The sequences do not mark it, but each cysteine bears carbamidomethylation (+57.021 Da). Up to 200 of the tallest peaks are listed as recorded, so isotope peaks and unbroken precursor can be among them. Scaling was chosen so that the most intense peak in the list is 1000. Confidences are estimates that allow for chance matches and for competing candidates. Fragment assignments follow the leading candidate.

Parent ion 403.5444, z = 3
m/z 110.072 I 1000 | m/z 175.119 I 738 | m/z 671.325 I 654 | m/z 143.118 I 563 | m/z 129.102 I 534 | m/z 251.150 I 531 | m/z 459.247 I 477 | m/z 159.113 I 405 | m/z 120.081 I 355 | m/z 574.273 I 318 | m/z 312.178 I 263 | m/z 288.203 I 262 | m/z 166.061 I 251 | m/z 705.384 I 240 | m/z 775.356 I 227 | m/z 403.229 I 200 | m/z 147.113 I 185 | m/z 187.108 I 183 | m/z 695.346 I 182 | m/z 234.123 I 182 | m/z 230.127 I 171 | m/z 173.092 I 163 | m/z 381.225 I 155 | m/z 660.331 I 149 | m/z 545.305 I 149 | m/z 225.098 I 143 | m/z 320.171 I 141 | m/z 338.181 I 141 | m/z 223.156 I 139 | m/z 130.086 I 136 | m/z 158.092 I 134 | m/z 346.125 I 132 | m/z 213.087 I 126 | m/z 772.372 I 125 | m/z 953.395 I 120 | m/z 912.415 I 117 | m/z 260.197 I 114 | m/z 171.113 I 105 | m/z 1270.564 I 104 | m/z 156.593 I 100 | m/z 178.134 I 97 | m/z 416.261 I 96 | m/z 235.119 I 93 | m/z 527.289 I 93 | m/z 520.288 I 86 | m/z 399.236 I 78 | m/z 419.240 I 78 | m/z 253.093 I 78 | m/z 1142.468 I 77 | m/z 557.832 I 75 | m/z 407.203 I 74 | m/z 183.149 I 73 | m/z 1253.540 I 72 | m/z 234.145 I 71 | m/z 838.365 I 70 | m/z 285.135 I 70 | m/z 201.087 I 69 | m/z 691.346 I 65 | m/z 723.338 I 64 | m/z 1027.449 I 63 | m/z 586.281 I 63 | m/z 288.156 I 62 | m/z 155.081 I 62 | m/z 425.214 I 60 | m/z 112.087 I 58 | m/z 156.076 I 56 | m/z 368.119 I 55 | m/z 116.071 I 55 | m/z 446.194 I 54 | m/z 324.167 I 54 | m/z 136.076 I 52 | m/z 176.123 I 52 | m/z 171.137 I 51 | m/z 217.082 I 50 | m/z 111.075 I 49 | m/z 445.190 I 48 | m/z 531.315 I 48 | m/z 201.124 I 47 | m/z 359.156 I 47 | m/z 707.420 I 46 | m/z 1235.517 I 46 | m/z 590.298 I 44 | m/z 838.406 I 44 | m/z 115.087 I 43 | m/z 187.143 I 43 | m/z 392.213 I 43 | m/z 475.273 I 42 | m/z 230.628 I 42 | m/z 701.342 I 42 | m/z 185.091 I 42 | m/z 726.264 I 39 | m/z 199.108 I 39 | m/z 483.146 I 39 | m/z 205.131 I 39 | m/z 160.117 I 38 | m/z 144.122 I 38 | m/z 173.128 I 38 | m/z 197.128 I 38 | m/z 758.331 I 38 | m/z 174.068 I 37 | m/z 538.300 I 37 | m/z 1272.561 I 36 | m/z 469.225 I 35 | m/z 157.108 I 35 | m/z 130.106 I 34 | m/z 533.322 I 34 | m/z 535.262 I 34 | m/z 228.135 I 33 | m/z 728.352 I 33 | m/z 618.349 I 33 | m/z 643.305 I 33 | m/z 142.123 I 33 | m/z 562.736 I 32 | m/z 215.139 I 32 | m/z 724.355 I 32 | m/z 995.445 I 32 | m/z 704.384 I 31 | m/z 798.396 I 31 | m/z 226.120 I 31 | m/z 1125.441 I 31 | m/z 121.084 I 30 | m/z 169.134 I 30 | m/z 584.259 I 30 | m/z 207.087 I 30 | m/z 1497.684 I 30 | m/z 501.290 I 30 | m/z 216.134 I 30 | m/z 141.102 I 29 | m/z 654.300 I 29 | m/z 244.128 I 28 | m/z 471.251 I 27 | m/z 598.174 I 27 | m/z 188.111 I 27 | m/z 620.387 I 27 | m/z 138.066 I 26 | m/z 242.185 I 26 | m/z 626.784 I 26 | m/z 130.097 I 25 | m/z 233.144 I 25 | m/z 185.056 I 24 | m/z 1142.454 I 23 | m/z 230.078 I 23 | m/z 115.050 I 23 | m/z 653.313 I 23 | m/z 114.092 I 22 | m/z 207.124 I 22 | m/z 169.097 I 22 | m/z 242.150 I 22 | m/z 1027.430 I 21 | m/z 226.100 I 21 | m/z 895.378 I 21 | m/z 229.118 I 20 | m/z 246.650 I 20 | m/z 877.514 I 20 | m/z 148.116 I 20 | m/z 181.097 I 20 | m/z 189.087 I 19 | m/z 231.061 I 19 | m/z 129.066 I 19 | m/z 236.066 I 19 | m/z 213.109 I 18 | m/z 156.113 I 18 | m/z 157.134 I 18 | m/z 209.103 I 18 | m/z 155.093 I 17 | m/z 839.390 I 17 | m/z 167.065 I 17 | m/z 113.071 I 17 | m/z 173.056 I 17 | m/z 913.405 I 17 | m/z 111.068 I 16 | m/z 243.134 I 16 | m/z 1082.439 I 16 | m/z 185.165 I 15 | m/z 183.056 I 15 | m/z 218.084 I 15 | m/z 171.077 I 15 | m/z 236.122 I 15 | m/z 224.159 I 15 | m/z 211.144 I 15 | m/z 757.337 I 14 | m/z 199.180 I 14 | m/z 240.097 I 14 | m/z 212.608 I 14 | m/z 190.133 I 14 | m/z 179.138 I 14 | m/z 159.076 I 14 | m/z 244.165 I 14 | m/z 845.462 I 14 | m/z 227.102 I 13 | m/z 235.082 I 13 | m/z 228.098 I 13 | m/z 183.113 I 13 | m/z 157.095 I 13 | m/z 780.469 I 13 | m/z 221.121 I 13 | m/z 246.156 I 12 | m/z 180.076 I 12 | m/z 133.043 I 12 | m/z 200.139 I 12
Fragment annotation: 175.119 y1 +R; 312.178 y2 +H; 156.593 y2 2+; 459.247 y3 +F; 230.127 y3 2+; 574.273 y4 +D; 671.325 y5 +P; 772.372 y6 +T; 251.150 b2 +LH; 338.181 b3 +S; 538.300 b5 +VT; 157.108 y1-H2O; 158.092 y1-NH3; 653.313 y5-H2O; 654.300 y5-NH3; 320.171 b3-H2O; 419.240 b4-H2O; 520.288 b5-H2O; 223.156 a2; 159.113 internal SV-CO; 169.097 internal SV-H2O; 171.113 internal TP-CO; 173.128 internal VT-CO; 181.097 internal TP-H2O; 183.113 internal VT-H2O; 185.091 internal PD-CO; 187.108 internal SV; 199.108 internal TP; 201.124 internal VT; 207.087 internal HS-H2O; 213.087 internal PD; 225.098 internal HS; 285.135 internal FH; 288.156 internal SVT; 324.167 internal HSV; 425.214 internal HSVT; 110.072 imm H; 112.087 imm R-NH3; 120.081 imm F; 111.075 imm H iso1; 121.084 imm F iso1; 157.095 y2 2+ iso1; 160.117 internal SV-CO iso1; 176.123 y1 iso1; 188.111 internal SV iso1; 224.159 a2 iso1; 226.100 internal HS iso1; 230.628 y3 2+ iso1
Candidate sequences:
1. LHSVTPDFHR (99%)
PTMs: none
Elemental formula: C54H81N17O15
Theoretical neutral mass: 1207.6098 Da
Explained intensity: 46%
Neutral mass: 1207.611 Da
Residues whose order the peaks leave open: L1-H2

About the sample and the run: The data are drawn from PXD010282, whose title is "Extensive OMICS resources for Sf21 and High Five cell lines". The study's record names Spodoptera frugiperda and Trichoplusia ni. Proteolytic enzyme: trypsin. Where isotope peaks gave a fragment's charge, it was converted to its singly charged m/z.